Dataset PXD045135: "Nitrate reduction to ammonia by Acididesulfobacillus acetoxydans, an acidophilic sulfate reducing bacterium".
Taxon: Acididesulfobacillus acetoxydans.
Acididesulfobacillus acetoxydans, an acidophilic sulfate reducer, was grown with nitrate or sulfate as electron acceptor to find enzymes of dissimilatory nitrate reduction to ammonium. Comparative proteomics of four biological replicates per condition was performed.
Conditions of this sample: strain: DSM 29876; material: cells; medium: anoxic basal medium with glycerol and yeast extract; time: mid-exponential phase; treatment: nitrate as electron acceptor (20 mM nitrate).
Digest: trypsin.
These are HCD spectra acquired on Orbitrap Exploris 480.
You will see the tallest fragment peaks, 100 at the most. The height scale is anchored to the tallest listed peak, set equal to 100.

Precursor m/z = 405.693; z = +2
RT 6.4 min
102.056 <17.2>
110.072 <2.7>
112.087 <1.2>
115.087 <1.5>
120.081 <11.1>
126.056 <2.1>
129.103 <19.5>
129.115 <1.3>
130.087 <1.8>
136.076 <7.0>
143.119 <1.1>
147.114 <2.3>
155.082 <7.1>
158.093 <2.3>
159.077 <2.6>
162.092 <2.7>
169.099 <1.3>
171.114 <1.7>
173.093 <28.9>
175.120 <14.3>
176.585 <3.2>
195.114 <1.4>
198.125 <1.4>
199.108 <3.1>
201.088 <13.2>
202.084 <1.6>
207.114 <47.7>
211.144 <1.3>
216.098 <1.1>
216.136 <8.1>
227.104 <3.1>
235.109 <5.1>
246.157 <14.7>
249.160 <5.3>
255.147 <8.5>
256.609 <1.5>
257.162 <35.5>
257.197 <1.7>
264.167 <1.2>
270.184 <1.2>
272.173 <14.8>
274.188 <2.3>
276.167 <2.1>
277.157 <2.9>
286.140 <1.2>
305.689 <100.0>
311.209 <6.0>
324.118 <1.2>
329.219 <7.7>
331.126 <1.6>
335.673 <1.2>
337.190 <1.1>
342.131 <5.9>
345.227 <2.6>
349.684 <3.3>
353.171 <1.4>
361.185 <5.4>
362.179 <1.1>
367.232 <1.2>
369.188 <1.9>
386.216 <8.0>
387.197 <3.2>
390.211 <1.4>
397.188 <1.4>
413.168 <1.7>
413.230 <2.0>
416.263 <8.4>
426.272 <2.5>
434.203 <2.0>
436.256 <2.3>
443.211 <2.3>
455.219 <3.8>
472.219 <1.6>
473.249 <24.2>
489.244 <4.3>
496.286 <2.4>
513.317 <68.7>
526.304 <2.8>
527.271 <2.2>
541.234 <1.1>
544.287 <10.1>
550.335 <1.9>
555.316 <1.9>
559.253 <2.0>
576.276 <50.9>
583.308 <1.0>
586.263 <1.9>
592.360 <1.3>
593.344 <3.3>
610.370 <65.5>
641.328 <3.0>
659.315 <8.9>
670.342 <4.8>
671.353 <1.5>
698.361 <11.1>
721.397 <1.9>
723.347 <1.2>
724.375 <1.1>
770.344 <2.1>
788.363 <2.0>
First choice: SFSQDAR
Assignment confidence: confident
Calculated monoisotopic mass: 809.3668 Da
Cleavages seen: 6 of 6
Organism: Acididesulfobacillus acetoxydans
Order taken from the database: none
Identified fragments: 112.09 = R-NH3 immonium; 120.08 = F immonium; 129.12 = R immonium; 158.09 = y1-NH3+; 175.12 = y1+; 207.11 = a2+; 235.11 = b2+; 246.16 = y2+; 331.13 = SQD internal; 353.17 = y6-H2O++; 361.19 = y3+; 362.18 = y6++; 472.22 = y4-NH3+; 489.24 = y4+; 559.25 = y5-NH3+; 576.28 = y5+; 723.35 = y6+
Likely also present: AEPPAAVR (2+, m/z 405.73): 201.09 = b2+; 274.19 = y2+; 345.23 = y3+; 416.26 = y4+; 513.32 = y5+; 610.37 = y6+